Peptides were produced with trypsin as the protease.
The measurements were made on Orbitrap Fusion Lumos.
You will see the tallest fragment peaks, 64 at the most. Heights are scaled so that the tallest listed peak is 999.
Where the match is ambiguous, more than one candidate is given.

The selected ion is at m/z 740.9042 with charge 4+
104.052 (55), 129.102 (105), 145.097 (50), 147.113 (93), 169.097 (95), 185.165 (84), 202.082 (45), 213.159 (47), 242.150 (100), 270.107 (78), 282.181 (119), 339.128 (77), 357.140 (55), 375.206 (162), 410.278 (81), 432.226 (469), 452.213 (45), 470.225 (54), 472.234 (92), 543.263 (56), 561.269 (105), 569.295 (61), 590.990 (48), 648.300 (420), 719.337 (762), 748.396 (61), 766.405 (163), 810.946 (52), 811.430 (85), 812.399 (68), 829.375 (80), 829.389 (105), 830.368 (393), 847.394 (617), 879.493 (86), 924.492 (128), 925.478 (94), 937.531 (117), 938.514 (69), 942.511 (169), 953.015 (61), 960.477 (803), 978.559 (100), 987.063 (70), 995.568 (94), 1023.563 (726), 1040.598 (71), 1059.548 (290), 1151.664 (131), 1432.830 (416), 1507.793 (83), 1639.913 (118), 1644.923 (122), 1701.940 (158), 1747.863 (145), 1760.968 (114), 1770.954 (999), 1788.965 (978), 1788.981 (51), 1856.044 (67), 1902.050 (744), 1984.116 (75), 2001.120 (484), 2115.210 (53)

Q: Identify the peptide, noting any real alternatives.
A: MPSRPELLVKPALPDGSLVIQASEGPMK [near certain]

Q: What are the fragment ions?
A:
* 104.052 = imm M
* 129.102 = y1-H2O
* 147.113 = y1
* 169.097 = int(PA)
* 185.165 = int(LV-CO)
* 213.159 = int(LV)
* 242.150 = int(IQ)
* 270.107 = int(PDG)
* 282.181 = int(PAL)
* 357.140 = int(PDGS)
* 375.206 = y3
* 410.278 = int(KPAL)
* 432.226 = y4
* 470.225 = int(PDGSL)
* 472.234 = b4
* 543.263 = y5-H2O
* 561.269 = y5
* 569.295 = int(PDGSLV)
* 648.300 = y6
* 719.337 = y7
* 829.389 = y8-H2O
* 830.368 = y8-NH3
* 847.394 = y8
* 924.492 = b8
* 960.477 = y9
* 995.568 = a9
* 1023.563 = b9
* 1059.548 = y10
* 1151.664 = b10
* 1432.830 = b13
* 1644.923 = b15
* 1701.940 = b16
* 1760.968 = a17
* 1770.954 = b17-H2O
* 1788.965 = b17
* 1902.050 = b18
* 2001.120 = b19

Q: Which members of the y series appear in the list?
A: y1, y3, y4, y5, y6, y7, y8, y9 and y10.

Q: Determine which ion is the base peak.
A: The ion b17-H2O gives the peak at m/z 1770.954; it corresponds to the first 17 residues (MPSRPELLVKPALPDGS), charge 1+ after loss of water.

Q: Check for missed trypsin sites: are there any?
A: Zero.

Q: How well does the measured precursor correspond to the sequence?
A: Taking 740.9041 as the calculated m/z, the error equals +0.1 ppm.